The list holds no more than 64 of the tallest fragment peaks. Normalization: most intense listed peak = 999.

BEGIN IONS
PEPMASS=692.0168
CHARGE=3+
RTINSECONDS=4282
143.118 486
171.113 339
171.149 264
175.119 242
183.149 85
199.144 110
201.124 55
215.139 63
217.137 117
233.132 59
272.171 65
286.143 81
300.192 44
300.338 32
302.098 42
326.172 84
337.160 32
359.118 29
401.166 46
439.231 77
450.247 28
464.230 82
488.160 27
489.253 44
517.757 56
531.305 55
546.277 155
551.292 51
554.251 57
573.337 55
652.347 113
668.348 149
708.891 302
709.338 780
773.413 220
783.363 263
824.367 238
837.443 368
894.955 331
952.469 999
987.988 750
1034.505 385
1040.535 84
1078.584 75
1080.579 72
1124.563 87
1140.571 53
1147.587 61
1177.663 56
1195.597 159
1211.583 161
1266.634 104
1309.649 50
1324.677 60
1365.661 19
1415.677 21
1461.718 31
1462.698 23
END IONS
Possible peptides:
- VADDQELRIPLDYGWQR: 99%
PTMs: none | Error: +0.3 ppm | Backbone bonds with an ion: 14 of 16 | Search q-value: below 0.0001 | Residues the ladder does not order: P10-L11, W15-Q16
Matched peaks: {"a2": 143.118, "b2": 171.113, "y1": 175.119, "b3": 286.143, "ADD internal": 302.098, "PLD internal": 326.172, "DDQ internal": 359.118, "b4": 401.166, "b8^2": 464.230, "DDQE internal": 488.160, "y3": 489.253, "y8^2": 517.757, "y4": 546.277, "y10^2": 652.347, "y11^2": 708.891, "y5": 709.338, "y12^2": 773.413, "y6": 824.367, "y13^2": 837.443, "y14^2": 894.955, "y15^2": 952.469, "y16^2": 987.988, "y8": 1034.505, "b9": 1040.535, "y9": 1147.587}

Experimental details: The sample was sourced from Mus musculus. Recorded for this sample: material: nuclear extract; extract: GFP-trap immunoprecipitate. Enzyme: trypsin. Run on Q Exactive HF-X, fragmented with HCD.